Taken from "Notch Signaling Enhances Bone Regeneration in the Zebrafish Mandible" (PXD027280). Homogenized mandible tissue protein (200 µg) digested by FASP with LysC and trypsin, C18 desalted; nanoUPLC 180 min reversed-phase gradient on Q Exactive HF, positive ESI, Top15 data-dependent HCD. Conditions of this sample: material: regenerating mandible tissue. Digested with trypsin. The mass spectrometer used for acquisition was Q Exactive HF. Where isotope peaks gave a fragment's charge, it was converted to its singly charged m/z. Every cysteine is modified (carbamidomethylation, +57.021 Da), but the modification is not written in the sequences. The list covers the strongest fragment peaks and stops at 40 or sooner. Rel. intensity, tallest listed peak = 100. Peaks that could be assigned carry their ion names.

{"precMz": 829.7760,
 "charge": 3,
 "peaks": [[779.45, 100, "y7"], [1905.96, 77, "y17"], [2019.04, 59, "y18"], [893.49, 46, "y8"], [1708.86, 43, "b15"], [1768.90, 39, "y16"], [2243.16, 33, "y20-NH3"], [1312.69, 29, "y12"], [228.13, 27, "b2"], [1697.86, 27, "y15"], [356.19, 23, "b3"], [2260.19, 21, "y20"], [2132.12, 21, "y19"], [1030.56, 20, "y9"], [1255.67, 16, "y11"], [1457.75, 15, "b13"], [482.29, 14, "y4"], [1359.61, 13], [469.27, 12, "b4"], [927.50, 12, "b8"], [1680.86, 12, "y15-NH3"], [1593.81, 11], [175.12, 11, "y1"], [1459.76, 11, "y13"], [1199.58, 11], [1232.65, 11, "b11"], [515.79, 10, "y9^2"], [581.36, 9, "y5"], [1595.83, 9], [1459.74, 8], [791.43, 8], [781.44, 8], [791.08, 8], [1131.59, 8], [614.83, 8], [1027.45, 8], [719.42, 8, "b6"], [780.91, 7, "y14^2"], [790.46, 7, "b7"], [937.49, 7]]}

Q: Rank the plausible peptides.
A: VQQLLHAHTFGPQHNPTVHGLR
ID confidence: 0.99
Competing matches: none found

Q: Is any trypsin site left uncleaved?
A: The peptide contains none.

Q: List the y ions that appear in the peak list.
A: y1, y4, y5, y7, y8, y9, y11, y12, y13, y14, y15, y16, y17, y18, y19 and y20.

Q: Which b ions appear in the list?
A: b2, b3, b4, b6, b7, b8, b11, b13 and b15.

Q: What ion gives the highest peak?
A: At m/z 779.45 the ion is y7, which denotes the last 7 residues (PTVHGLR), charge 1+.